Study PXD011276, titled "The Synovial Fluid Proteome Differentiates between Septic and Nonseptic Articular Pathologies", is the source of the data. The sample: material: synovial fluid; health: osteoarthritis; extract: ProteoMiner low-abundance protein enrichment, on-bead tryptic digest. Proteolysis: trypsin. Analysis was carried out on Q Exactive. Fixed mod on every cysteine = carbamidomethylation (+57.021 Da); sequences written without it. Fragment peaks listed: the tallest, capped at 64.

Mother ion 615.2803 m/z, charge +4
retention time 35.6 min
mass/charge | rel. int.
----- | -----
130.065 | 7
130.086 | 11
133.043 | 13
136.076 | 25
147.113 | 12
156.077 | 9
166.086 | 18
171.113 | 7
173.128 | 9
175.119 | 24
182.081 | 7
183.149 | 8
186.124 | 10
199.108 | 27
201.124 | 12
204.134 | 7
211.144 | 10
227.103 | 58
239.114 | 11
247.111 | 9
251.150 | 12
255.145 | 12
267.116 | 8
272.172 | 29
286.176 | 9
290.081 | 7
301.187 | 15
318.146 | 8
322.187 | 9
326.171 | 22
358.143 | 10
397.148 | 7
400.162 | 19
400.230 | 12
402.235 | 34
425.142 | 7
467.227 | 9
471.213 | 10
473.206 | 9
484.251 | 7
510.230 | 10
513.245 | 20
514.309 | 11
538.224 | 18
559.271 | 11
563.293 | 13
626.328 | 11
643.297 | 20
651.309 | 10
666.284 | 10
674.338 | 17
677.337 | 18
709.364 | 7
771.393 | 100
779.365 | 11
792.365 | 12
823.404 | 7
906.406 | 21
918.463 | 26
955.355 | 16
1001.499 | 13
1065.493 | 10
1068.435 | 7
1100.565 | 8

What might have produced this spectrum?
LGDDHLQCEPEVM[+15.9949]FPCGRPGK
Probability correct: 0.99

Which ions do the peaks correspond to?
[(771.39, "y7"), (918.46, "y8"), (326.17, "internal PEV"), (538.22, "b5"), (674.34, "y6"), (301.19, "y3"), (133.04, "immonium C(cam)"), (1001.50, "y9-CH4SO"), (147.11, "y1"), (779.37, "b7"), (514.31, "y5"), (130.09, "y1-NH3"), (186.12, "y2-H2O"), (510.23, "a5"), (651.31, "b6"), (1065.49, "y9"), (471.21, "internal PCGR"), (473.21, "internal PEVM[+15.9949]"), (1100.57, "y10-CH4SO"), (1068.44, "b9"), (171.11, "b2"), (425.14, "internal GDDH"), (204.13, "y2")]
Another precursor seems to contribute: FDHLITNVNDNYQPR (3+, m/z 615.97): y1 175.12, y2 272.17, b3 400.16, y3 400.23, b4 513.25, y4 563.29, b5 626.33, y5 677.34, y6 792.37, y7 906.41